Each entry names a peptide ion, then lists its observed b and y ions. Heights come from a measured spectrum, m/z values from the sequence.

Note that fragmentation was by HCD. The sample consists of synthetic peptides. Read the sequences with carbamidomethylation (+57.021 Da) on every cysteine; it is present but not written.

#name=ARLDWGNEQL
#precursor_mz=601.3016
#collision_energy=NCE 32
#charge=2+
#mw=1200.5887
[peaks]
132.102 (18) <y1>
228.146 (12) <b2>
260.160 (10) <y2>
341.230 (5) <b3>
350.182 (6) <b6(2+)>
407.204 (6) <b7(2+)>
456.257 (73) <b4>
471.725 (24) <b8(2+)>
642.336 (45) <b5>
699.357 (50) <b6>
813.400 (100) <b7>
942.443 (73) <b8>
1070.501 (21) <b9>
$$$$

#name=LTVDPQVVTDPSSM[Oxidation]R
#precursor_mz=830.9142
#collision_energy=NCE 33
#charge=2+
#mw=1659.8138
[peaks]
175.119 (4) <y1>
215.139 (30) <b2>
314.207 (1) <b3>
322.154 (1) <y2>
409.186 (2) <y3>
429.234 (16) <b4>
496.218 (2) <y4>
526.287 (1) <b5>
568.274 (1) <y10(2+)>
593.271 (100) <y5>
616.801 (31) <y11(2+)>
654.346 (5) <b6>
674.314 (1) <y12(2+)>
708.298 (11) <y6>
753.414 (6) <b7>
809.346 (37) <y7>
852.483 (2) <b8>
908.414 (50) <y8>
1007.483 (29) <y9>
1135.541 (6) <y10>
1232.594 (33) <y11>
1347.621 (7) <y12>
1446.689 (1) <y13>
$$$$

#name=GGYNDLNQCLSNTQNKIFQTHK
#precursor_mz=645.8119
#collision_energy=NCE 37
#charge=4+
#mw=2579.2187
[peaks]
115.050 (19) <b2>
147.113 (91) <y1>
278.114 (50) <b3>
284.172 (67) <y2>
385.219 (37) <y3>
392.156 (34) <b4>
507.183 (58) <b5>
508.288 (19) <y8(2+)>
513.278 (35) <y4>
620.267 (37) <b6>
622.841 (18) <y10(2+)>
660.346 (100) <y5>
679.862 (33) <y11(2+)>
723.378 (93) <y12(2+)>
773.430 (69) <y6>
779.920 (21) <y13(2+)>
859.936 (33) <y14(2+)>
901.525 (45) <y7>
1015.568 (58) <y8>
1244.675 (22) <y10>
$$$$

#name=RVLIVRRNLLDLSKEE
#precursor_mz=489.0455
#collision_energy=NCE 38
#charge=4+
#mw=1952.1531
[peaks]
148.060 (22) <y1>
256.177 (1) <b2>
277.103 (1) <y2>
298.543 (2) <b7(3+)>
336.558 (3) <b8(3+)>
369.261 (7) <b3>
374.252 (2) <b9(3+)>
405.198 (3) <y3>
411.947 (2) <b10(3+)>
447.311 (2) <b7(2+)>
450.289 (100) <b11(3+)>
458.256 (2) <y11(3+)>
482.345 (3) <b4>
487.984 (9) <b12(3+)>
492.230 (3) <y4>
504.333 (1) <b8(2+)>
516.995 (23) <b13(3+)>
559.693 (40) <b14(3+)>
560.875 (1) <b9(2+)>
602.707 (5) <b15(3+)>
605.314 (2) <y5>
617.417 (2) <b10(2+)>
674.930 (10) <b11(2+)>
720.341 (2) <y6>
731.472 (3) <b12(2+)>
774.988 (3) <b13(2+)>
$$$$

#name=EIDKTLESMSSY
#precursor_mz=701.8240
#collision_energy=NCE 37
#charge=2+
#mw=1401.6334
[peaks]
182.081 (100) <y1>
243.134 (8) <b2>
269.113 (58) <y2>
356.145 (6) <y3>
358.161 (3) <b3>
486.256 (8) <b4>
487.186 (1) <y4>
574.218 (1) <y5>
587.304 (13) <b5>
700.388 (3) <b6>
829.430 (3) <b7>
916.462 (4) <b8>
1045.487 (1) <y9>
1047.503 (1) <b9>
1134.535 (1) <b10>
1160.514 (1) <y10>
$$$$

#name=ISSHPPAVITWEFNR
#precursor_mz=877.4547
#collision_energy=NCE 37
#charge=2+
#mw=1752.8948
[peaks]
175.119 (14) <y1>
425.214 (16) <b4>
436.230 (16) <y3>
616.825 (6) <y10(2+)>
665.351 (24) <y11(2+)>
751.352 (10) <y5>
852.400 (22) <y6>
965.484 (14) <y7>
1064.552 (12) <y8>
1135.589 (12) <y9>
1232.642 (59) <y10>
1329.695 (100) <y11>
$$$$

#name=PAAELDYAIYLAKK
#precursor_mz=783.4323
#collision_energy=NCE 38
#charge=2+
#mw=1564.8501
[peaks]
147.113 (15) <y1>
169.097 (100) <b2>
240.134 (65) <b3>
275.208 (24) <y2>
346.245 (22) <y3>
369.177 (52) <b4>
459.329 (21) <y4>
482.261 (10) <b5>
597.288 (16) <b6>
622.392 (27) <y5>
735.476 (9) <y6>
760.351 (6) <b7>
806.513 (12) <y7>
831.388 (15) <b8>
944.472 (7) <b9>
969.577 (15) <y8>
1084.604 (17) <y9>
1197.688 (10) <y10>
1326.730 (4) <y11>
1397.767 (7) <y12>
1468.805 (5) <y13>
$$$$

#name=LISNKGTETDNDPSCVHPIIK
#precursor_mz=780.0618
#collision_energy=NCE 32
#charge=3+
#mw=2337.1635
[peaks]
147.113 (22) <y1>
227.175 (29) <b2>
260.197 (33) <y2>
314.207 (7) <b3>
373.281 (5) <y3>
428.250 (3) <b4>
433.749 (3) <y7(2+)>
470.334 (100) <y4>
477.266 (5) <y8(2+)>
525.792 (42) <y9(2+)>
530.269 (5) <b10(2+)>
556.345 (4) <b5>
607.393 (21) <y5>
644.804 (3) <b12(2+)>
693.331 (4) <b13(2+)>
706.461 (9) <y6>
748.364 (10) <y13(2+)>
843.457 (8) <b8>
866.492 (21) <y7>
891.920 (3) <y16(2+)>
953.524 (26) <y8>
983.452 (4) <b18(2+)>
1039.994 (5) <b19(2+)>
1050.576 (74) <y9>
1056.505 (11) <y19(2+)>
1059.532 (6) <b10>
1165.603 (8) <y10>
1173.575 (5) <b11>
1288.602 (20) <b12>
1624.764 (3) <y14>
$$$$

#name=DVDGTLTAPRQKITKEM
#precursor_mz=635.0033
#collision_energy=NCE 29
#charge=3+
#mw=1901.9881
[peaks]
150.058 (3) <y1>
215.103 (20) <b2>
279.101 (1) <y2>
330.130 (4) <b3>
407.196 (3) <y3>
508.244 (3) <y4>
565.821 (5) <y9(2+)>
601.340 (4) <y10(2+)>
621.328 (2) <y5>
651.864 (13) <y11(2+)>
708.406 (12) <y12(2+)>
749.423 (1) <y6>
758.929 (7) <y13(2+)>
787.440 (21) <y14(2+)>
844.954 (100) <y15(2+)>
877.476 (1) <b16(2+)>
877.481 (1) <y7>
$$$$